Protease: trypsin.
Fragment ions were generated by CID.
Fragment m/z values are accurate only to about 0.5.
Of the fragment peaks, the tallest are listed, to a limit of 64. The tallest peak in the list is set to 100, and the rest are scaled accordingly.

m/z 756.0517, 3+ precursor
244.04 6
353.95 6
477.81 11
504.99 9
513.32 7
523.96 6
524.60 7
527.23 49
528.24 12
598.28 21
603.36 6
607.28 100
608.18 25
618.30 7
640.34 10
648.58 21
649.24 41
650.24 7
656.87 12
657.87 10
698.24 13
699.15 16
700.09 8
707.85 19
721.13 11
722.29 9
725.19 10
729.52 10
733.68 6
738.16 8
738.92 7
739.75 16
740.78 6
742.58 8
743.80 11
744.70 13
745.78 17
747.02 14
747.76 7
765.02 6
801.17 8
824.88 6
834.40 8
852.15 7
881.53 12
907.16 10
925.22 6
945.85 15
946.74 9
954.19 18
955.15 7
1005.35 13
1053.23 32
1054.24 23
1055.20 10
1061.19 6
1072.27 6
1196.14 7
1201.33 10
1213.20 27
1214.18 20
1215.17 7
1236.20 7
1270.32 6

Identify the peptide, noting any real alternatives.
KGPAPFNLEVPTYSFLEDNK
Confidence: very high

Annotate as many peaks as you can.
mz,ion
504.99,y4
765.02,y6 +FL
852.15,y7 +S
1213.20,y10 +PTY
607.28,y10(2+)
656.87,y11(2+) +V
721.13,y12(2+) +E
353.95,b4
954.19,b9
477.81,b9(2+)
1053.23,b10 +V
527.23,b10(2+)
707.85,b13(2+) +PTY
824.88,b15(2+) +SF
881.53,b16(2+) +L
945.85,b17(2+) +E
598.28,y10-18(2+) or b6
955.15,b9 13C
1054.24,b10 13C
1214.18,y10 13C

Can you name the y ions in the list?
y4, y6, y7, y10, y11 and y12.